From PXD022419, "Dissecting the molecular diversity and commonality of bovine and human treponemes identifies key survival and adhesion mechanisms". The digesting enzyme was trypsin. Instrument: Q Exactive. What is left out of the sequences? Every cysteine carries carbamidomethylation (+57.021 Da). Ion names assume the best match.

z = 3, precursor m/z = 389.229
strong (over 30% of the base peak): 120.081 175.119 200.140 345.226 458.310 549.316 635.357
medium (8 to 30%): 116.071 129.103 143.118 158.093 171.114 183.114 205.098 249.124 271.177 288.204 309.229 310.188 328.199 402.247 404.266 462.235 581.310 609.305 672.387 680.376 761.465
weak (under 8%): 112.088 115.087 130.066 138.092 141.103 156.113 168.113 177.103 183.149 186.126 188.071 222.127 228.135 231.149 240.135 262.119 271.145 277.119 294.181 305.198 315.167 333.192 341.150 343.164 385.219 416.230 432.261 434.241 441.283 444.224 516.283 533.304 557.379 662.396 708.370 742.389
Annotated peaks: 175.119 y1 +R, 288.204 y2 +L, 345.226 y3 +G, 458.310 y4 +L, 557.379 y5 +V, 761.465 y7 +GF, 277.119 b2 +FE, 462.235 b4 +KG, 609.305 b5 +F, 708.370 b6 +V, 158.093 y1-NH3, 271.177 y2-NH3, 328.199 y3-NH3, 441.283 y4-NH3, 444.224 b4-H2O, 249.124 a2, 434.241 a4, 581.310 a5, 680.376 a6, 143.118 int. LG-CO, 171.114 int. LG, 177.103 int. GF-CO, 186.126 int. KG, 205.098 int. GF, 315.167 int. EKG, 333.192 int. KGF, 432.261 int. KGFV, 112.088 imm(R-NH3), 120.081 imm(F)
Peptide call: FEKGFVLGLR
Conf.: 99%
Alternative assignments: none found
Modifications: none
Molecular formula: C56H88N14O13
Monoisotopic mass: 1164.6655 Da
Explained intensity: 61%
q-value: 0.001
Observed mass: 1164.665 Da
Residues whose order the peaks leave open: F1-E2